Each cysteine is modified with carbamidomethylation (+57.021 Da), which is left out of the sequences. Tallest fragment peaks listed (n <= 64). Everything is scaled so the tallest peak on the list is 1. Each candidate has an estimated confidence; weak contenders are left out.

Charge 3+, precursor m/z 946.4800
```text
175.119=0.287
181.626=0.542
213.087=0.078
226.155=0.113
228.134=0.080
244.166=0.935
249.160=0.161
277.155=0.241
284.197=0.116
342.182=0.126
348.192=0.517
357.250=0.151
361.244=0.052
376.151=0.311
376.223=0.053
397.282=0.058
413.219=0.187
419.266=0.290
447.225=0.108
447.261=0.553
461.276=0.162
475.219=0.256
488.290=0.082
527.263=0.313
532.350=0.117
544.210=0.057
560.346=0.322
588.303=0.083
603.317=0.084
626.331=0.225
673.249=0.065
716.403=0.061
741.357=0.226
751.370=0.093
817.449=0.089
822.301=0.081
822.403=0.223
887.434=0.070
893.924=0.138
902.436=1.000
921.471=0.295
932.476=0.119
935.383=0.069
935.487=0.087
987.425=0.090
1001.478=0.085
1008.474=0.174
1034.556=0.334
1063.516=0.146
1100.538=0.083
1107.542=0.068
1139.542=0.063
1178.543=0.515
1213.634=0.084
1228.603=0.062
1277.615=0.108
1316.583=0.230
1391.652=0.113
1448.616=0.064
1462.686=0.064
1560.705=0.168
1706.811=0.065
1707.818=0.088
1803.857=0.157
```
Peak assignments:
| m/z | ion |
|---|---|
| 213.087 | int(PD) |
| 226.155 | y(2)-H2O |
| 244.166 | y(2) |
| 249.160 | a(2) |
| 277.155 | b(2) |
| 284.197 | int(LAV) |
| 342.182 | int(PPF) |
| 348.192 | b(3) |
| 357.250 | y(3) |
| 376.151 | int(PDY) |
| 397.282 | int(LAVI) |
| 413.219 | int(PPFA) |
| 419.266 | a(4) |
| 447.261 | b(4) |
| 475.219 | int(PDYV) |
| 488.290 | y(4) |
| 527.263 | int(PPFAN) |
| 532.350 | a(5) |
| 560.346 | b(5) |
| 603.317 | y(5) |
| 626.331 | int(PPFANV) |
| 716.403 | y(6) |
| 817.449 | y(7) |
| 893.924 | y(16)-NH3++ |
| 902.436 | y(16)++ |
| 932.476 | y(8) |
| 935.487 | b(8) |
| 1034.556 | b(9) |
| 1063.516 | y(9) |
| 1139.542 | y(20)++ |
| 1178.543 | y(10) |
| 1277.615 | y(11) |
| 1391.652 | y(12) |
| 1462.686 | y(13) |
| 1706.811 | y(15) |
| 1707.818 | y(15) M+1 |
| 1803.857 | y(16) |
Proposed sequence: YLAVIPDYVPPFANVDMDTLDMIPK [very high, 99%]
PTMs: none | Chemical formula: C132H201N27O38S2 | Bond coverage: 19 of 24 | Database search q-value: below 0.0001 | Observed mass: 2836.418 Da

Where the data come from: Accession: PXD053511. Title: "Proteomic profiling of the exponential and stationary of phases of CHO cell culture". The sample was obtained from Cricetulus griseus. The sample: strain: CHO-K1GS (non-antibody producing); material: cell pellet; medium: CD FortiCHO with 4 mM L-glutamine; treatment: cycloheximide before harvest; dose: 100 µg/ml for 5 min; time: 96 h (exponential phase). Proteolysis: trypsin. Spectra were recorded on Orbitrap Eclipse using HCD fragmentation.